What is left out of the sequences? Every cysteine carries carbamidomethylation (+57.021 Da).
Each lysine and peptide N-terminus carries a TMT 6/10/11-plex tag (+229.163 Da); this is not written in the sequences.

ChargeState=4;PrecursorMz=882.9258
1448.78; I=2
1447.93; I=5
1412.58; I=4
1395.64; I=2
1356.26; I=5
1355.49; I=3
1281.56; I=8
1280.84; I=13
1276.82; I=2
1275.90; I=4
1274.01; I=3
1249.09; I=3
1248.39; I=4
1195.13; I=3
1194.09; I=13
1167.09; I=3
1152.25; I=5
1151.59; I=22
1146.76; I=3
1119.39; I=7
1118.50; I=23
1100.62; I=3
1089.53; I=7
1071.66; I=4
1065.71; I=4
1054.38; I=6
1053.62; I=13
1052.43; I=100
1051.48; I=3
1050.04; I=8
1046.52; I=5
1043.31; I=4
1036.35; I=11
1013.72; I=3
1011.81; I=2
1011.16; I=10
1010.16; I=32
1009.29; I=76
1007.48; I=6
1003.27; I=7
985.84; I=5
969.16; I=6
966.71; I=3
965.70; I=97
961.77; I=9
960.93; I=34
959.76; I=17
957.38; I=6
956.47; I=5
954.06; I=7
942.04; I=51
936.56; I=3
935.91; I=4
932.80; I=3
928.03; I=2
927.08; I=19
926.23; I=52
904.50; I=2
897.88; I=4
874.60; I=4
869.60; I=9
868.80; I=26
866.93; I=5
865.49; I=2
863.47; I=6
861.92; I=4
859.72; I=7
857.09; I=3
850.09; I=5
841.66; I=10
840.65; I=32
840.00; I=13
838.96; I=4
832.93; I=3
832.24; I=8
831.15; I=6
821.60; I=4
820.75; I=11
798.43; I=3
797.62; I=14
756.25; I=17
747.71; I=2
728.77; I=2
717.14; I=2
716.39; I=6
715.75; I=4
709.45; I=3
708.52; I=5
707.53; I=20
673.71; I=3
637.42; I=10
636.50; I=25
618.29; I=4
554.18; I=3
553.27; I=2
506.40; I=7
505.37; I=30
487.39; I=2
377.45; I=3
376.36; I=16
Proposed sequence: NSMHVDMADEAYSIGPAPSQQSYLAMEK
Probability correct: 90%
Could also be: none in contention
PTMs: only the fixed ones
Formula: C146[13C]8H240N36[15N]2O50S3
Monoisotopic mass: 3527.6777 Da
Explained intensity: 23%
Bonds covered: 8 of 27
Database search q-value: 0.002
Protein: Methylcrotonoyl-CoA carboxylase subunit alpha, mitochondrial (Mccc1, Q99MR8)
Assigned peaks: 376.36: y1, 377.45: y1 iso1, 487.39: y2-H2O, 505.37: y2, 506.40: y2 iso1, 636.50: y3, 637.42: y3 iso1, 707.53: y4, 708.52: y4 iso1, 756.25: y11++, 797.62: b12++, 840.00: y13++, 868.80: y14++, 926.23: b15++, 959.76: y16-H2O++

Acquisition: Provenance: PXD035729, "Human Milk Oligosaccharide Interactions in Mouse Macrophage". Sample source (organism): Mus musculus. Proteins were proteolysed with trypsin. The method of fragmentation was CID. Fragments were measured at unit resolution, so match them within 0.5 m/z.